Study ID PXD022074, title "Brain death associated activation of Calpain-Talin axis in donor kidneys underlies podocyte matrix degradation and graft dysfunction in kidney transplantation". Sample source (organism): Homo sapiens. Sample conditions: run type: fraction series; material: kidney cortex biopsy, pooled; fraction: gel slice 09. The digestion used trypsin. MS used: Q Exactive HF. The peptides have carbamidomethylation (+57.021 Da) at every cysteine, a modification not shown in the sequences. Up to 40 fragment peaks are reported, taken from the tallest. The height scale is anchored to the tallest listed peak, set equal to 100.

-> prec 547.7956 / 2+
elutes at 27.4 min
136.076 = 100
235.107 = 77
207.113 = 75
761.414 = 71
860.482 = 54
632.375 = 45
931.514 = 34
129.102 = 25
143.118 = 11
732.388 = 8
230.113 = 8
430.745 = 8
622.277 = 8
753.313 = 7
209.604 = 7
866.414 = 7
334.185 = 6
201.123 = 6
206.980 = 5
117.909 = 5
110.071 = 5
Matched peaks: 632.375 (y5); 761.414 (y6 +E); 860.482 (y7 +V); 430.745 (y7²⁺); 931.514 (y8 +A); 235.107 (b2 +YA); 129.102 (y1-H2O); 207.113 (a2); 201.123 (int(SI)); 136.076 (imm Y)
First choice: YAVESIREK
Match confidence: very high
Molecular formula: C48H79N13O16; Theoretical neutral mass: 1093.5768 Da; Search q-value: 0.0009; Protein match: Ribosome-releasing factor 2, mitochondrial (GFM2, Q969S9); Location: 206-214; Measured neutral mass: 1093.577 Da